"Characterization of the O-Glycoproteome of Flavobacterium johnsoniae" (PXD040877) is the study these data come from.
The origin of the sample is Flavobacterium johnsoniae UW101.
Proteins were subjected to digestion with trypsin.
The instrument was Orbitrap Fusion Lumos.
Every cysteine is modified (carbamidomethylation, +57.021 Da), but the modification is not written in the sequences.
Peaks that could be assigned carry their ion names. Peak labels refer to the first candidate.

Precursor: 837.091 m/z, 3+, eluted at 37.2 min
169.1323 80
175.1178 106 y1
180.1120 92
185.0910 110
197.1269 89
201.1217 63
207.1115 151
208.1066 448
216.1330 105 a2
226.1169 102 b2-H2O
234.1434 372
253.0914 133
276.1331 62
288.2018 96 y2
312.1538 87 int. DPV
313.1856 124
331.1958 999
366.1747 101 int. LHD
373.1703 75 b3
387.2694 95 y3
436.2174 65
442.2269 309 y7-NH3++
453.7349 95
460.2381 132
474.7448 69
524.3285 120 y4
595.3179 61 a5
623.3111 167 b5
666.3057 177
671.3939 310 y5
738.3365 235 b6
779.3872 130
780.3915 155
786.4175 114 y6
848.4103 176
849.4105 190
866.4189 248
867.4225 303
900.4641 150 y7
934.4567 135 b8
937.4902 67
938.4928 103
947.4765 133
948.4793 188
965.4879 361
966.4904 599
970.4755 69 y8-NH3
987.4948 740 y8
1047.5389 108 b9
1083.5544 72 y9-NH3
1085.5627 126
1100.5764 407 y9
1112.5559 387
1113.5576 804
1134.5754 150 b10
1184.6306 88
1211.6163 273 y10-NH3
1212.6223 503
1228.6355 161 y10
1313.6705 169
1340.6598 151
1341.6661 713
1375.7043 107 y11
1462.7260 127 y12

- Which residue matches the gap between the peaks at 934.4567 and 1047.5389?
  The spacing of 113.0822 matches leucine or isoleucine (L/I), whose residue mass is 113.0841.

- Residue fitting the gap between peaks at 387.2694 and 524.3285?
  The interval measures 137.0591 and matches histidine (H), residue mass 137.0589.

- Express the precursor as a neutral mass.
  Subtract 1.00728 from the m/z and multiply the result by 3: 2508.251 Da.

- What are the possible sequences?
  DKELHDPVLSFQLSNDFHVLR, 0.99

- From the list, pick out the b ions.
  b3, b5, b6, b8, b9 and b10.

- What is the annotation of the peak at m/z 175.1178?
  Ion: y1. m/z: 175.1178. Corresponds to the last residue (R), charge 1+.

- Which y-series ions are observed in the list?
  y1, y2, y3, y4, y5, y6, y7, y8, y9, y10, y11 and y12.